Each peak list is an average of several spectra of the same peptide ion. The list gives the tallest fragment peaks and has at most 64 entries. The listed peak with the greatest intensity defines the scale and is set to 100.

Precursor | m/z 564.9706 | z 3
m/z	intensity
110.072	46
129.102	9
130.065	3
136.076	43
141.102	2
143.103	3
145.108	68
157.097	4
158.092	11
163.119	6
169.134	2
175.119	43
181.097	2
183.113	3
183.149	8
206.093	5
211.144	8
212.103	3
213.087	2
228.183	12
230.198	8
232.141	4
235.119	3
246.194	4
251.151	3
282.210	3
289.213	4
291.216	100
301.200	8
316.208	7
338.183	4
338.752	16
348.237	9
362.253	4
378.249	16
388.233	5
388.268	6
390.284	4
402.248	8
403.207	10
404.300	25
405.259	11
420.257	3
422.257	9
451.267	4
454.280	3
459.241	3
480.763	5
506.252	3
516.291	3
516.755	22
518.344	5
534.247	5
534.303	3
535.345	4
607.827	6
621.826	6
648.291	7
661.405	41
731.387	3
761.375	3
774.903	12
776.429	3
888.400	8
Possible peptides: {"[+144.1021]-SGNMNLRDPILYR": 0.99}
Modifications: an iTRAQ 4-plex tag on the N-terminus
Bond coverage: 10 of 12
Matched peaks:
110.072	46	none
129.102	9	none
130.065	3	none
136.076	43	imm Y
141.102	2	none
143.103	3	none
145.108	68	whole tag
157.097	4	none
158.092	11	y1-NH3
163.119	6	none
169.134	2	none
175.119	43	y1
181.097	2	none
183.113	3	none
183.149	8	none
206.093	5	none
211.144	8	none
212.103	3	none
213.087	2	none
228.183	12	none
230.198	8	none
232.141	4	b1
235.119	3	none
246.194	4	none
251.151	3	none
282.210	3	none
289.213	4	none
291.216	100	none
301.200	8	none
316.208	7	none
338.183	4	y2
338.752	16	none
348.237	9	none
362.253	4	none
378.249	16	none
388.233	5	none
388.268	6	none
390.284	4	none
402.248	8	none
403.207	10	b3
404.300	25	none
405.259	11	none
420.257	3	none
422.257	9	none
451.267	4	y3
454.280	3	none
459.241	3	b7(2+)
480.763	5	none
506.252	3	a4
516.291	3	none
516.755	22	b8(2+)
518.344	5	none
534.247	5	b4
534.303	3	none
535.345	4	none
607.827	6	none
621.826	6	b10(2+)
648.291	7	b5
661.405	41	y5
731.387	3	y12(2+)
761.375	3	b6
774.903	12	none
776.429	3	y6
888.400	8	none

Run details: In terms of species, the sample is from Plasmodium falciparum. Fragmentation method: HCD.